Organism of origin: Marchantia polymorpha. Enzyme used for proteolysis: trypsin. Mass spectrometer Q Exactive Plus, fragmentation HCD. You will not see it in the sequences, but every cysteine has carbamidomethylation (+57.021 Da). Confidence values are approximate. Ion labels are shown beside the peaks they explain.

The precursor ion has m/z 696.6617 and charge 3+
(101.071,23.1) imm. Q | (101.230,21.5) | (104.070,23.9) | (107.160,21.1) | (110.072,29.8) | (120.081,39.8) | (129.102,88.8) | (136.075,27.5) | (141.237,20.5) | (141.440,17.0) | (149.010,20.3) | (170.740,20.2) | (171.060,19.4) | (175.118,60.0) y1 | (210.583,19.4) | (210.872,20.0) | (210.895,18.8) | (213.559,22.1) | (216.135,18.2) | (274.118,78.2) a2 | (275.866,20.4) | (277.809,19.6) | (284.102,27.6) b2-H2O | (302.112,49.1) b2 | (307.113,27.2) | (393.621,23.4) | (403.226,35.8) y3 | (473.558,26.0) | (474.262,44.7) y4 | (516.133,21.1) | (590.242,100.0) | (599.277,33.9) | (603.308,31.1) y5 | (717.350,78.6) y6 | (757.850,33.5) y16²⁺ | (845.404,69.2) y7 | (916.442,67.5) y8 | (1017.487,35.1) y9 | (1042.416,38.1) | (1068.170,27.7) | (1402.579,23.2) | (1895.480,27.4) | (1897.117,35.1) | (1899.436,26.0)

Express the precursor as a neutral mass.
Taking the proton mass 1.00728 off the m/z and then multiplying by 3 gives 2086.963 Da.

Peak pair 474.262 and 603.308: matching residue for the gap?
With a residue mass of 129.043, glutamate (E) matches the gap of 129.046.

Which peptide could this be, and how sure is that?
DWGSKPGSGGAATAQNEAIDR
Match confidence: 0.99

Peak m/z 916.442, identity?
For m/z 916.442, the assignment is y8: the last 8 residues (AQNEAIDR), charge 1+.

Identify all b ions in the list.
b2.

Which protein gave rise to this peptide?
Matrin-type domain-containing protein (AXG93_4360s1150, A0A176W311), residues 4 to 24.

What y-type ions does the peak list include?
y1, y3, y4, y5, y6, y7, y8, y9 and y16.